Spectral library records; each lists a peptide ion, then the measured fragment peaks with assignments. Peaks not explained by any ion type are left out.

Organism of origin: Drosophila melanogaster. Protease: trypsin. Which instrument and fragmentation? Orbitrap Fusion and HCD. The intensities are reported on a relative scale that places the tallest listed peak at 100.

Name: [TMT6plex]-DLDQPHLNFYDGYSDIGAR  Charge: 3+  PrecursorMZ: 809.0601
136.076 6 immonium Y
175.119 13 y1
207.124 25 int PH-CO
230.170 35 tag ion
235.119 9 int PH
345.197 29 b1
416.261 45 y4
458.281 11 b2
468.242 27 b6 2+
524.784 6 b7 2+
573.308 71 b3
581.806 10 b8 2+
673.372 13 a4
701.366 100 b4
838.405 40 y8
953.432 11 y9
1116.495 11 y10
1263.563 8 y11
1264.567 9 y11 isotope
1377.606 12 y12
1378.608 15 y12 isotope
Estimated probability: 99%